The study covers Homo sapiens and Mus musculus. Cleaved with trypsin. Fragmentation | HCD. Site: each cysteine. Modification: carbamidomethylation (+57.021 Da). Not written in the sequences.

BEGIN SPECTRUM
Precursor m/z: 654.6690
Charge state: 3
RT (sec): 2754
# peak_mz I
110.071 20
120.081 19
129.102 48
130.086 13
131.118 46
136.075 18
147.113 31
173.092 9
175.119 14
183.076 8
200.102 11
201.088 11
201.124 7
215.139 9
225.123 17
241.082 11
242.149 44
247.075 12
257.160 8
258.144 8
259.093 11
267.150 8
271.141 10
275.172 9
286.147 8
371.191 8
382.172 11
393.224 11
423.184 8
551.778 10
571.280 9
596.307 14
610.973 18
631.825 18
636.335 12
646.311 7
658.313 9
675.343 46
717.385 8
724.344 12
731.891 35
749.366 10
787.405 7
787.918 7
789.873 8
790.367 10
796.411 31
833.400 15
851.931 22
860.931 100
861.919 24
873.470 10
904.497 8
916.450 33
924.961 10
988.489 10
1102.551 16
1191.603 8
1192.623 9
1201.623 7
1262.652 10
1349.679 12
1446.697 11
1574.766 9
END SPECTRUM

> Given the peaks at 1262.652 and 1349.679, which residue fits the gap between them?
Delta = 87.027; match: serine (S) (residue mass 87.032).

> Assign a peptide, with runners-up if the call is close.
LQEELSAATDRICSLQK, 99%

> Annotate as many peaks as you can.
y15++ (860.93) | y1-H2O (129.10) | y12++ (675.34) | b2 (242.15) | y13++ (731.89) | y16-NH3++ (916.45) | y14++ (796.41) | y1 (147.11) | y15-H2O++ (851.93) | y11++ (631.83) | b2-NH3 (225.12) | y9-H2O (1102.55) | y10++ (596.31) | y1-NH3 (130.09) | y12 (1349.68) | int. EE (259.09) | int. EE-H2O (241.08) | y16++ (924.96) | y11 (1262.65) | y9-H2O++ (551.78) | y2 (275.17) | int. AT (173.09) | b14 (1574.77) | y2-NH3 (258.14) | y10 (1191.60) | y7 (904.50) | b3 (371.19) | y2-H2O (257.16) | y14-H2O++ (787.41) | int. LS (201.12)

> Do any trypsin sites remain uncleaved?
The count is 1, after R11.

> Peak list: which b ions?
b2, b3 and b14.

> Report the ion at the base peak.
The signal at m/z 860.931 corresponds to y15++, namely the last 15 residues (EELSAATDRICSLQK), charge 2+.